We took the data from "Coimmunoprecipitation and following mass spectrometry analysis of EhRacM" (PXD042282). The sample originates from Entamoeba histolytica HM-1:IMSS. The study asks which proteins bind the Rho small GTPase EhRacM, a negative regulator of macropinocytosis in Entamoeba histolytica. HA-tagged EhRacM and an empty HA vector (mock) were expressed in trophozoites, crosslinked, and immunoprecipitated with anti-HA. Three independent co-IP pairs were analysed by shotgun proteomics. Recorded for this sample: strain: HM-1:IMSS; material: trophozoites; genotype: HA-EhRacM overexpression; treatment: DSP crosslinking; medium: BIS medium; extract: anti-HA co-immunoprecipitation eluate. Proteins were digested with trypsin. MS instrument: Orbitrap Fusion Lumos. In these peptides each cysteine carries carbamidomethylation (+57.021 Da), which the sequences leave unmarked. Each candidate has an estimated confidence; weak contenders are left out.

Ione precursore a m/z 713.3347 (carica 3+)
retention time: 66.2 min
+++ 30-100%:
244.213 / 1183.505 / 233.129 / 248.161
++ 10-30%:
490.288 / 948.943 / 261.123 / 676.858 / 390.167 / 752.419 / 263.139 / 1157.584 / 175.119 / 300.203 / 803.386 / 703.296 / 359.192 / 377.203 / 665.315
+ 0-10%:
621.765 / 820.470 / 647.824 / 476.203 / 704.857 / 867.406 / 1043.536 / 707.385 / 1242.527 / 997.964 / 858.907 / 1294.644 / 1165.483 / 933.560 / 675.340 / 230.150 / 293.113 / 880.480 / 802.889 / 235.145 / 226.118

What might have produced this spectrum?
* GSPYEFYHNYQYVIETK - 0.99

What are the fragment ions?
y2 248.161, y4 490.288, y14^2+ 948.943, int PYE 390.167, y6 752.419, y9 1157.584, y12^2+ iso1 803.386, y3-H2O 359.192, y3 377.203, y15^3+ 665.315, y10^2+ 647.824, y13^2+ 867.406, y8 1043.536, y10 1294.644, y2-H2O 230.150, y7 880.480, y12^2+ 802.889